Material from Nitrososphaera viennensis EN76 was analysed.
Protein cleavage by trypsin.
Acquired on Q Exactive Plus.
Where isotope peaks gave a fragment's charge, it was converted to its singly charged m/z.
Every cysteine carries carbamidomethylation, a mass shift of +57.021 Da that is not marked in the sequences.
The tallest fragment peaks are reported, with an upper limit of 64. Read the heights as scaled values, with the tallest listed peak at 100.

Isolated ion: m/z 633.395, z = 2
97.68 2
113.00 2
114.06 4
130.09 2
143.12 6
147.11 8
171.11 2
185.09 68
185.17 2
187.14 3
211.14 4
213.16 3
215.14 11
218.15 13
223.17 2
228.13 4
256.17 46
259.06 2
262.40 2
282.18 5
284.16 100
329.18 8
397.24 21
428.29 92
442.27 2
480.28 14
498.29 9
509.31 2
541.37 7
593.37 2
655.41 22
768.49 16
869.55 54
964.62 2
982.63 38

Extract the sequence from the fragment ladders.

Since the precursor at m/z 633.395 has charge 2+, its neutral mass is 1264.775 Da.

The y series goes from the C-terminus, and its starting value is water plus a proton (19.018):
y1 147.11: +128.09 = K
y2 218.15: +71.04 = A
y4 428.29: +210.14 = a gap (could be L/I + P, in either order)
y5 541.37: +113.08 = L/I
y6 655.41: +114.04 = N
y7 768.49: +113.08 = L/I
y8 869.55: +101.06 = T
y9 982.63: +113.08 = L/I
The last y ion falls 283.15 short of MH+, which corresponds to residues left unassigned

The b series is read from the N-terminus and starts from a proton (1.007):
b1 114.06: +113.05 = A with the terminal +42.01
b2 185.09: +71.03 = A
b3 284.16: +99.07 = V
b4 397.24: +113.08 = L/I
b5 498.29: +101.05 = T

Together the steps give (ac)-AAVLTLNL(210.14 Da)AK, with each open stretch written as its mass. I and L are not distinguished.

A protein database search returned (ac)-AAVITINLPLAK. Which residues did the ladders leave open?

210.14 = PL (calculated 210.137)
Whole peptide: calculated 1264.775 Da, measured 1264.775.

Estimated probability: 99%
Explained peaks: 114.06 b1, 130.09 y1-17, 143.12 internal AV-28, 147.11 y1, 171.11 internal AV, 185.09 b2, 185.17 internal VI-28, 187.14 internal IT-28, 211.14 internal LP, 213.16 internal VI, 215.14 internal IT, 218.15 y2, 228.13 internal IN, 256.17 a3, 282.18 internal PLA, 284.16 b3, 329.18 internal TIN, 397.24 b4, 428.29 y4, 442.27 internal ITIN, 480.28 b5-18, 498.29 b5, 541.37 y5, 593.37 b6-18, 655.41 y6, 768.49 y7, 869.55 y8, 964.62 y9-18, 982.63 y9